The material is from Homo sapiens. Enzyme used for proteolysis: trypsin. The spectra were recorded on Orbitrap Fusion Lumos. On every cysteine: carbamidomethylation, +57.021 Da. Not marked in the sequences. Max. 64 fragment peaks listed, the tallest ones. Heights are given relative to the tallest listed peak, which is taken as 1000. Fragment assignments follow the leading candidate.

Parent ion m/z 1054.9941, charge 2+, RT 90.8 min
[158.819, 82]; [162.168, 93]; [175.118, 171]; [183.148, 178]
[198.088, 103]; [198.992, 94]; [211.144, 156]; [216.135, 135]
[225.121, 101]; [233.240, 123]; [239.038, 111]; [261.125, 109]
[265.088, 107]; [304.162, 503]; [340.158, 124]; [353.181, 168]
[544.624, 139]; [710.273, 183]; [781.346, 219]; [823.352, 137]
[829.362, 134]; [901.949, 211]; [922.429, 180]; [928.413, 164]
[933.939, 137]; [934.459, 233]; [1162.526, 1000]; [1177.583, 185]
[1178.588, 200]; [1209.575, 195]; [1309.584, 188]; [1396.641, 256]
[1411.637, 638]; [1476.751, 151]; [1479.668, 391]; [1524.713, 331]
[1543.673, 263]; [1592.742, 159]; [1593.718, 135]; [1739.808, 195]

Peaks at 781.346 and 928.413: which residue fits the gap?
The gap amounts to 147.067; the matching residue is phenylalanine (F) at residue mass 147.068.

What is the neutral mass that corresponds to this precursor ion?
2107.974 Da. Working: subtract the proton mass 1.00728 from the m/z, then multiply by 2.

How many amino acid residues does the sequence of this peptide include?
The peptide has 18 residues.

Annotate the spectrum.
1162.526: y9, 304.162: y2, 1479.668: y12-CH4SO, 1543.673: y12, 1396.641: y11, 781.346: y6, 901.949: y15-CH4SO^2, 1309.584: y10, 175.118: y1, 928.413: y7, 1592.742: y13-CH4SO, 933.939: y15^2, 340.158: b4

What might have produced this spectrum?
* NGAPIIM(+15.99)SFPHFYQADER (prob. 0.99)

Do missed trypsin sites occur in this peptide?
Missed cleavages: none.

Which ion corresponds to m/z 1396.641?
You are looking at y11 at m/z 1396.641, which corresponds to the last 11 residues (SFPHFYQADER), charge 1+.